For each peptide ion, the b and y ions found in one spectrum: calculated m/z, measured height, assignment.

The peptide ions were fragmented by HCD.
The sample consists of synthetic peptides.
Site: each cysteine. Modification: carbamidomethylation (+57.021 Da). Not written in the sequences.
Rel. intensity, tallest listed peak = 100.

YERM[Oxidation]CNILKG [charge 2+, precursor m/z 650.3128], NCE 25
204.134 [44.1%] <y2>, 317.218 [15.0%] <y3>
435.665 [12.0%] <b6^2+>, 449.214 [2.0%] <b3>
492.207 [34.6%] <b7^2+>, 504.260 [6.4%] <y8^2+>
548.749 [8.4%] <b8^2+>, 568.781 [2.2%] <y9^2+>
612.797 [11.8%] <b9^2+>, 870.323 [9.6%] <b6>
983.407 [48.0%] <b7>, 1096.491 [100.0%] <b8>

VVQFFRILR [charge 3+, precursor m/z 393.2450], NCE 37
175.119 [100.0%] <y1>, 199.144 [10.7%] <b2>
279.198 [5.2%] <y4^2+>, 288.203 [23.3%] <y2>
352.732 [11.8%] <y5^2+>, 401.287 [33.1%] <y3>
426.266 [26.0%] <y6^2+>, 490.295 [68.5%] <y7^2+>
539.830 [50.5%] <y8^2+>, 557.388 [1.8%] <y4>
704.457 [1.9%] <y5>, 851.525 [3.0%] <y6>
979.584 [1.1%] <y7>

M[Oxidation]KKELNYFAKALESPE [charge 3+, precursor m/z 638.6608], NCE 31
148.060 [2.2%] <y1>, 245.113 [100.0%] <y2>
276.138 [3.3%] <b2>, 323.683 [0.2%] <b5^2+>
332.145 [11.5%] <y3>, 380.705 [0.7%] <b6^2+>
404.233 [1.3%] <b3>, 462.236 [2.5%] <b7^2+>
533.275 [1.5%] <b4>, 535.771 [1.8%] <b8^2+>
571.289 [2.0%] <b9^2+>, 635.337 [2.0%] <b10^2+>
645.309 [0.3%] <y6>, 646.359 [2.3%] <b5>
670.855 [5.4%] <b11^2+>, 691.354 [0.3%] <y12^2+>
727.397 [3.8%] <b12^2+>, 760.402 [3.7%] <b6>
773.404 [1.4%] <y7>, 791.919 [4.7%] <b13^2+>
819.922 [0.3%] <y14^2+>, 835.435 [13.5%] <b14^2+>
844.441 [4.4%] <y8>, 923.466 [1.8%] <b7>
991.509 [2.0%] <y9>, 1070.534 [1.6%] <b8>
1141.571 [2.5%] <b9>, 1154.573 [0.4%] <y10>
1269.666 [0.4%] <b10>

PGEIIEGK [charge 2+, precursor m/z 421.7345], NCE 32
147.113 [42.4%] <y1>, 155.081 [41.6%] <b2>
204.134 [69.6%] <y2>, 284.124 [54.4%] <b3>
333.177 [43.2%] <y3>, 397.208 [38.2%] <b4>
446.261 [32.8%] <y4>, 510.292 [6.9%] <b5>
559.345 [18.3%] <y5>, 639.335 [10.6%] <b6>
688.388 [19.1%] <y6>, 745.409 [100.0%] <y7>

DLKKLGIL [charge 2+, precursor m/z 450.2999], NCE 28
132.102 [23.1%] <y1>, 229.118 [14.9%] <b2>
245.186 [4.8%] <y2>, 299.700 [0.3%] <b5^2+>
302.207 [1.3%] <y3>, 336.244 [18.1%] <y6^2+>
357.213 [1.8%] <b3>, 384.753 [8.1%] <b7^2+>
392.786 [100.0%] <y7^2+>, 415.292 [2.3%] <y4>
485.308 [3.1%] <b4>, 543.386 [25.2%] <y5>
598.392 [4.6%] <b5>, 655.414 [5.8%] <b6>
671.481 [49.2%] <y6>, 768.498 [11.1%] <b7>
784.565 [0.8%] <y7>